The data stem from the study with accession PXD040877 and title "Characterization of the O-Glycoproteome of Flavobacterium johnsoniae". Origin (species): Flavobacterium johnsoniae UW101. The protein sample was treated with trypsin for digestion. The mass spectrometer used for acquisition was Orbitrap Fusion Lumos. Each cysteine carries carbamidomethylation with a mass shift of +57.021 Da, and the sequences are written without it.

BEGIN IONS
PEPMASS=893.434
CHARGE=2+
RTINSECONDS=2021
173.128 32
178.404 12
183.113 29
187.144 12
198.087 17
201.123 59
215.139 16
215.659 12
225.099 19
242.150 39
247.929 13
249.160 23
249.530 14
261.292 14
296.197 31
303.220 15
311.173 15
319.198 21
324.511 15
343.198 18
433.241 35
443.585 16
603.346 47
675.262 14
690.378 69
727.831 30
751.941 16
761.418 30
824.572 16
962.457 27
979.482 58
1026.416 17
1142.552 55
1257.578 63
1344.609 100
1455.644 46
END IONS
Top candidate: VTIQSDYW[Dioxidation]ASGLNTAK, 0.90
PTMs: dioxidation on W8
Elemental formula: C78H120N20O28
Cleavages seen: 10 of 15
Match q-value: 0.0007
Taxon: Flavobacterium johnsoniae
Residues whose order the peaks leave open: V1-T2, I3-Q4, G11-L12, T14-K16
Fragment annotation:
1344.609 → y12+
690.378 → y7+
1257.578 → y11+
201.123 → b2+
979.482 → y9+
1142.552 → y10+
603.346 → y6+
1455.644 → y13-NH3+
242.150 → internal IQ
433.241 → y4+
173.128 → a2+
296.197 → b3-H2O+
761.418 → y8+
727.831 → y13-H2O++
183.113 → b2-H2O+
962.457 → y9-NH3+
319.198 → y3+
343.198 → internal TIQ
215.139 → internal TI
187.144 → internal TI-CO